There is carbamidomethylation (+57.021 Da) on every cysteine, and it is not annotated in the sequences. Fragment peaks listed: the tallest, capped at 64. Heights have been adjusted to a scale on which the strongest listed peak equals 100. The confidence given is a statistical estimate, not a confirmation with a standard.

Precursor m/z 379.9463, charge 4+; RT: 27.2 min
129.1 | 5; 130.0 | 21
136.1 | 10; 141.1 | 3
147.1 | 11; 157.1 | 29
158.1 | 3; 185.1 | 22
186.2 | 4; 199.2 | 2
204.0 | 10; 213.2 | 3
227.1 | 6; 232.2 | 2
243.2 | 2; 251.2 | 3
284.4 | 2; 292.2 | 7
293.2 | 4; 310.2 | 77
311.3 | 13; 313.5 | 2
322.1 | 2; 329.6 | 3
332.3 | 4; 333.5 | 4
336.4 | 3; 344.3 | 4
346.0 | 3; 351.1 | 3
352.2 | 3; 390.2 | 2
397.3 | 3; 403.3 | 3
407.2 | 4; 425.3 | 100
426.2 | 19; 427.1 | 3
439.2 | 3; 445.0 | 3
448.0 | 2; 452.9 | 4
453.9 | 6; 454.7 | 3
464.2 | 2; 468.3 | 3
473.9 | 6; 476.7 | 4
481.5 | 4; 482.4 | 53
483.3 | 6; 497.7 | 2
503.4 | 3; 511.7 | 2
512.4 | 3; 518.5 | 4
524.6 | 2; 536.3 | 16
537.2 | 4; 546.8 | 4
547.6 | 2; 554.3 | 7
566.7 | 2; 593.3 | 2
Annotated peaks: none
Interpretation: no reliable match
Neutral mass: 1515.756 Da

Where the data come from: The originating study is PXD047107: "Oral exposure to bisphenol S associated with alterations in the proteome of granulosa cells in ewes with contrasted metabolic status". Source organism: Ovis aries. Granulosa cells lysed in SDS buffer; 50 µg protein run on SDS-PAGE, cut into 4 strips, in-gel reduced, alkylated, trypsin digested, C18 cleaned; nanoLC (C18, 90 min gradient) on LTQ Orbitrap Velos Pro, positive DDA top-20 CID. Experimental condition: strain: Ile-de-France; material: granulosa cells from preovulatory follicles; fraction: gel band 3. Proteins were subjected to digestion with trypsin. Tandem mass spectra were obtained on LTQ Orbitrap Velos. Expect fragment mass errors of up to 0.5 m/z.